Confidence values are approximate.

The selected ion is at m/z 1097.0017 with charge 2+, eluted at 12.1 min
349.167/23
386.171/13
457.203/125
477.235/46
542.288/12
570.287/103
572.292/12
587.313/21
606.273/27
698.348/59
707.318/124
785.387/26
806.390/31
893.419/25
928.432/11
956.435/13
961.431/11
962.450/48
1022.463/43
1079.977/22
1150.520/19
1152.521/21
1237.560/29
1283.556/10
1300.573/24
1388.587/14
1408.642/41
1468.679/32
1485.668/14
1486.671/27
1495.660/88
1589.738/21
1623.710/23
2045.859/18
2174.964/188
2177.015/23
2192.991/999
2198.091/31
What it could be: {"(+57.02)-VDNALQSGNSQESVTEQDSK": "medium, 70%", "VD(+57.02)NALQSGNSQESVTEQDSK": "very low, 5%"}
Same sequence; the site is what is uncertain.
Neutral mass: 2191.989 Da
Fragment ions (best match): 2192.991 precursor; 457.203 b4; 707.318 y6; 570.287 b5; 1495.660 y14; 698.348 b6; 477.235 y4; 1022.463 y9; 1408.642 y13; 1468.679 b14-H2O; 806.390 y7; 1237.560 y11; 606.273 y5; 1486.671 b14; 785.387 b7; 893.419 y8; 1300.573 b12; 1623.710 y15; 349.167 y3; 1150.520 y10; 386.171 b3; 956.435 b9; 961.431 y18^2+; 1283.556 b12-NH3

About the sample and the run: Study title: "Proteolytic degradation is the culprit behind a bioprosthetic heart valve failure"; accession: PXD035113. The sample is from Homo sapiens. Enzyme used for proteolysis: trypsin. MS/MS acquired on maXis.